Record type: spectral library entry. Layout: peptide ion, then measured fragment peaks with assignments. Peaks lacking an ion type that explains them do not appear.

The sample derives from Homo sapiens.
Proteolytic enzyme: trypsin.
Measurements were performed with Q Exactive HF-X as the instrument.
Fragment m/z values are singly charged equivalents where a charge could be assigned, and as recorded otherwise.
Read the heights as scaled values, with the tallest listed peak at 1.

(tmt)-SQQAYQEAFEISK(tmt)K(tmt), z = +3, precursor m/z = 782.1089
101.071; I=0.04 = imm Q
120.081; I=0.12 = imm F
136.076; I=0.09 = imm Y
230.170; I=0.39 = whole tag
317.202; I=0.05 = b1
376.276; I=0.13 = y1
445.261; I=0.05 = b2
573.321; I=0.10 = b3
644.357; I=0.23 = b4
807.420; I=0.15 = b5
820.567; I=0.16 = y3
933.651; I=0.13 = y4
935.479; I=0.06 = b6
1062.694; I=0.08 = y5
1064.523; I=0.09 = b7
1135.557; I=0.03 = b8
1209.764; I=0.07 = y6
1280.799; I=0.11 = y7
1411.668; I=0.05 = b10
1519.886; I=0.04 = y9-H2O
1700.967; I=0.04 = y10
2344.323; I=1.00 = precursor
Posterior probability: 0.99